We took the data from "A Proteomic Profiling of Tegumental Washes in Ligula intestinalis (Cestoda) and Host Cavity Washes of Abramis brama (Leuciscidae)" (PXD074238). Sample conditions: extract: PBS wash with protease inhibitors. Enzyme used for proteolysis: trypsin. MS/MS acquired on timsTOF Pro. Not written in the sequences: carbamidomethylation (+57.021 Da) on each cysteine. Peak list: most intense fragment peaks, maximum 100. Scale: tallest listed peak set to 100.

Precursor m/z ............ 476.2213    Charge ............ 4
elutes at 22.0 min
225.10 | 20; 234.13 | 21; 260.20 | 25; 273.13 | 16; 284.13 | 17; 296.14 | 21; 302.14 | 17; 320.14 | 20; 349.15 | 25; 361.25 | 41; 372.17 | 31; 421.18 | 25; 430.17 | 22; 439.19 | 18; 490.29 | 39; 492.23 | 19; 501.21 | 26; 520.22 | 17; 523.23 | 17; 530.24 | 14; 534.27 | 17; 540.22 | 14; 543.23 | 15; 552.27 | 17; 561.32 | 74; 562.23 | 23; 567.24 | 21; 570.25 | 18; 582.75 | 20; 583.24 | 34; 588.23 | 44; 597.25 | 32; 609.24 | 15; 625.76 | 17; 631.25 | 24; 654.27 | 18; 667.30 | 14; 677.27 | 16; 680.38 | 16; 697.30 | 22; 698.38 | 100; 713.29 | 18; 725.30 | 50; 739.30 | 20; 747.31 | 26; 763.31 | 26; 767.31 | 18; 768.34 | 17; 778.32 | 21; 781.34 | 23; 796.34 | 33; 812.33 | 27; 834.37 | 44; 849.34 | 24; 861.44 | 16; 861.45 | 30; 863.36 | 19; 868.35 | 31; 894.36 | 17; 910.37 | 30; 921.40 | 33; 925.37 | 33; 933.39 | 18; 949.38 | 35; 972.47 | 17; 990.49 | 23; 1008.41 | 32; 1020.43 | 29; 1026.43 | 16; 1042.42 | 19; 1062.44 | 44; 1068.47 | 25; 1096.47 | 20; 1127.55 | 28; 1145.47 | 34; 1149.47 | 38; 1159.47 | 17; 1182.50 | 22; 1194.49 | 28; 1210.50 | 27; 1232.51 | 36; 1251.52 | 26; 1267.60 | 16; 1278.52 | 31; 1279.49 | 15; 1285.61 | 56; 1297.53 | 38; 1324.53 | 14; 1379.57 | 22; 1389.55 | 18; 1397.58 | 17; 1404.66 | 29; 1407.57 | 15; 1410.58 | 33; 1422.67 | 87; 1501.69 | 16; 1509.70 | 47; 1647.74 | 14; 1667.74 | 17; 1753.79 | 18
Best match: no confident match
Measured neutral mass: 1900.856 Da